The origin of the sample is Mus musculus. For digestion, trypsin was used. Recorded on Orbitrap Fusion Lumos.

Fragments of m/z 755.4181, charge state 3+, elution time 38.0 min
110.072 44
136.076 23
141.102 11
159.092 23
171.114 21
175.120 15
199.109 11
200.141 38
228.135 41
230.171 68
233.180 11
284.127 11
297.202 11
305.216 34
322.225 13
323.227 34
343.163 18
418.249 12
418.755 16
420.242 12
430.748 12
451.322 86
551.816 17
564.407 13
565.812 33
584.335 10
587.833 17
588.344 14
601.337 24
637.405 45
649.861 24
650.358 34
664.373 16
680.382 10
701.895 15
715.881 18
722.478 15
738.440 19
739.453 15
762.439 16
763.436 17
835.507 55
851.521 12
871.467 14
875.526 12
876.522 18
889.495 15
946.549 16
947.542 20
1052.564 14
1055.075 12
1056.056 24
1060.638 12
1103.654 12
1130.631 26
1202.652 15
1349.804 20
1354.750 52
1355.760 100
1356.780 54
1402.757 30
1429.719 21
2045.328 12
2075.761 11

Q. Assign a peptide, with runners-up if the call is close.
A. (+304.21)-GGRPSELEAPMPTWK(+304.21)
Match probability: 99%

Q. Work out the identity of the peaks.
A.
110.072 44 ?
136.076 23 ?
141.102 11 ?
159.092 23 imm W
171.114 21 ?
175.120 15 ?
199.109 11 ?
200.141 38 ?
228.135 41 ?
230.171 68 ?
233.180 11 ?
284.127 11 ?
297.202 11 ?
305.216 34 intact tag
322.225 13 ?
323.227 34 ?
343.163 18 ?
418.249 12 y4++
418.755 16 ?
420.242 12 ?
430.748 12 ?
451.322 86 y1+
551.816 17 ?
564.407 13 ?
565.812 33 b8++
584.335 10 ?
587.833 17 ?
588.344 14 ?
601.337 24 b9++
637.405 45 y2+
649.861 24 b10++
650.358 34 b10++ isotope
664.373 16 ?
680.382 10 y9-NH3++
701.895 15 ?
715.881 18 ?
722.478 15 ?
738.440 19 y3+
739.453 15 ?
762.439 16 ?
763.436 17 ?
835.507 55 y4+
851.521 12 ?
871.467 14 b6-NH3+
875.526 12 ?
876.522 18 ?
889.495 15 ?
946.549 16 ?
947.542 20 ?
1052.564 14 ?
1055.075 12 ?
1056.056 24 ?
1060.638 12 ?
1103.654 12 ?
1130.631 26 b8+
1202.652 15 ?
1349.804 20 ?
1354.750 52 ?
1355.760 100 ?
1356.780 54 ?
1402.757 30 ?
1429.719 21 b11+
2045.328 12 ?
2075.761 11 ?

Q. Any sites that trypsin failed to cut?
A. There are none.

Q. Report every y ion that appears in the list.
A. y1, y2, y3 and y4.